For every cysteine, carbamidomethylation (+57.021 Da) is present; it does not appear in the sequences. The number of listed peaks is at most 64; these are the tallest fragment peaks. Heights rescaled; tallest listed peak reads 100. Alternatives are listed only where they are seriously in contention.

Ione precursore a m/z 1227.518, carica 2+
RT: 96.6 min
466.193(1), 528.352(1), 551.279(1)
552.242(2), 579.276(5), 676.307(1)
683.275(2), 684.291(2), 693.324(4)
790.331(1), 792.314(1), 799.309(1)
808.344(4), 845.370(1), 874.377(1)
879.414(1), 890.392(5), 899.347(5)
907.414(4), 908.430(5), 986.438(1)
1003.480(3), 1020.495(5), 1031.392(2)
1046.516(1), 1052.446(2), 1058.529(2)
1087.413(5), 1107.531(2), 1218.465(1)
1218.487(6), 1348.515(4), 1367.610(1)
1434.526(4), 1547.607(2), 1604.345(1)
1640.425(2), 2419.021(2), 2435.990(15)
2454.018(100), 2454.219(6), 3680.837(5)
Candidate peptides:
#1 TSYNLNDVLSEMGMTDMFDDR (very strong)
Mods: none; Monoisotopic mass: 2453.0185 Da; Intensity explained: 72%; Precursor neutral mass: 2453.021 Da
Peak identities: b4 466.193 | a5 551.279 | y4 552.242 | b5 579.276 | y5 683.275 | b6 693.324 | b7-H2O 790.331 | b7 808.344 | a8 879.414 | b8-NH3 890.392 | y7 899.347 | b8 907.414 | b9-NH3 1003.480 | b9 1020.495 | y9 1087.413 | b10 1107.531 | y10 1218.465 | b12 1367.610 | y12 1434.526 | y13 1547.607 | precursor 2454.018

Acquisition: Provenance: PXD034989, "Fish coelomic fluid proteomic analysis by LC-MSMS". The digestion used trypsin. The mass spectrometer was timsTOF Pro.